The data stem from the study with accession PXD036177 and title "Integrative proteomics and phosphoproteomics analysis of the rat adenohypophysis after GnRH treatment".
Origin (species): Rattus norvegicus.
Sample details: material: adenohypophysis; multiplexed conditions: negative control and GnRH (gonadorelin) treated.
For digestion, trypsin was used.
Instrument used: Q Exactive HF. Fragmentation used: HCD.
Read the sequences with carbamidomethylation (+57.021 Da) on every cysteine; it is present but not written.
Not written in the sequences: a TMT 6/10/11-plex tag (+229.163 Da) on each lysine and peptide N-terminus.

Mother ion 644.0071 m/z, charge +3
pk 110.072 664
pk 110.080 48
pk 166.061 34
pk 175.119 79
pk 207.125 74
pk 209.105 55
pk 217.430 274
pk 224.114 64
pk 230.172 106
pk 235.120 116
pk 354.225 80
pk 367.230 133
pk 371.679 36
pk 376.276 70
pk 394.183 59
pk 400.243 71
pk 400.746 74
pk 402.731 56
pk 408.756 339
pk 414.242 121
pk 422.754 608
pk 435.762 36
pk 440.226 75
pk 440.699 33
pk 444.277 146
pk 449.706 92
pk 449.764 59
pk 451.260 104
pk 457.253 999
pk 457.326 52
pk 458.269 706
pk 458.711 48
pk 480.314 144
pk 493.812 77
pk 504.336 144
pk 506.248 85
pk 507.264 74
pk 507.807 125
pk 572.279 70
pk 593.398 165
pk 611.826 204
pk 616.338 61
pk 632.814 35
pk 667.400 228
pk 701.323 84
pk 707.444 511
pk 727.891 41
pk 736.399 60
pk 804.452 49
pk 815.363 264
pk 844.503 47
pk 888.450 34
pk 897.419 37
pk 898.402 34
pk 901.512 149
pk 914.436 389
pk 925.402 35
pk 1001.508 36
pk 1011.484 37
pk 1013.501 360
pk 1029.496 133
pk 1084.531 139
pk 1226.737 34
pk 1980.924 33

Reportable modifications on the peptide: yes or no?
No, none.

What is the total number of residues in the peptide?
12 residues in total.

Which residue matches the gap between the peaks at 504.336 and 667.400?
Delta = 163.064; match: tyrosine (Y) (residue mass 163.063).

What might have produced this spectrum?
NTHCSSLPHYQK, probability 0.99

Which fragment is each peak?
imm H 110.072
cleaved tag 230.172
b4++ 371.679
y1+ 376.276
y4++ 402.731
b6-H2O++ 449.706
y5++ 451.260
b6++ 458.711
y2+ 504.336
b7-H2O++ 506.248
y6++ 507.807
y3+ 667.400
y4+ 804.452
b6-H2O+ 898.402
y5+ 901.512
a7+ 1001.508
b7-H2O+ 1011.484
b7+ 1029.496
Likely interfering peptide: HIINHAVVNEDPNAR/3 at m/z 643.35, with y1+ 175.119, y4+ 457.253, b2+ 480.314, y5+ 572.279, b3+ 593.398, y6+ 701.323, b4+ 707.444, y7+ 815.363, b5+ 844.503, y8+ 914.436, y9+ 1013.501